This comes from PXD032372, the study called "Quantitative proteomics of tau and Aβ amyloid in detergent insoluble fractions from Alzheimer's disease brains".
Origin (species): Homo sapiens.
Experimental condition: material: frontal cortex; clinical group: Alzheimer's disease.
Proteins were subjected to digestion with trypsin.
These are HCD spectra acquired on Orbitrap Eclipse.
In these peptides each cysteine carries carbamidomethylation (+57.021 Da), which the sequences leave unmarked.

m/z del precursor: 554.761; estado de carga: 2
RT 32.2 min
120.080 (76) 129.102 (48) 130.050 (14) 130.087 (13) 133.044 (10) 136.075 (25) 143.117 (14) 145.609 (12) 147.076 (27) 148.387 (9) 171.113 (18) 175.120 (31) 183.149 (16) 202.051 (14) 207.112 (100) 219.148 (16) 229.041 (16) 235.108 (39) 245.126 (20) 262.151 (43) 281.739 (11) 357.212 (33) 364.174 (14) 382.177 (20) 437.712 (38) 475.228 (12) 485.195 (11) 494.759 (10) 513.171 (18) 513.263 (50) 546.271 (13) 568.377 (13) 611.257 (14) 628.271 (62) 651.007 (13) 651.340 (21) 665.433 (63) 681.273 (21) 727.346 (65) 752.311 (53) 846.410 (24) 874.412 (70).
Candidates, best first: {"SFFVDHNSR": "confident"}
Molecular formula: C49H69N15O15; Monoisotopic mass: 1107.5098 Da; Matched intensity: 53%; Backbone bonds with an ion: 6 of 8; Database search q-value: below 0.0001; Species: Homo sapiens; Measured neutral mass: 1107.507 Da; Order not fixed by the main ion series: S1-F2, H6-N7
Annotated peaks:
120.080 (76)[immonium F] 129.102 (48)[unknown] 130.050 (14)[unknown] 130.087 (13)[unknown] 133.044 (10)[unknown] 136.075 (25)[unknown] 143.117 (14)[unknown] 145.609 (12)[unknown] 147.076 (27)[unknown] 148.387 (9)[unknown] 171.113 (18)[unknown] 175.120 (31)[y1] 183.149 (16)[unknown] 202.051 (14)[unknown] 207.112 (100)[a2] 219.148 (16)[unknown] 229.041 (16)[unknown] 235.108 (39)[b2] 245.126 (20)[y2-NH3] 262.151 (43)[y2] 281.739 (11)[unknown] 357.212 (33)[unknown] 364.174 (14)[y6++] 382.177 (20)[b3] 437.712 (38)[y7++] 475.228 (12)[unknown] 485.195 (11)[unknown] 494.759 (10)[unknown] 513.171 (18)[unknown] 513.263 (50)[y4] 546.271 (13)[unknown] 568.377 (13)[unknown] 611.257 (14)[y5-NH3] 628.271 (62)[y5] 651.007 (13)[unknown] 651.340 (21)[unknown] 665.433 (63)[unknown] 681.273 (21)[unknown] 727.346 (65)[y6] 752.311 (53)[unknown] 846.410 (24)[unknown] 874.412 (70)[y7].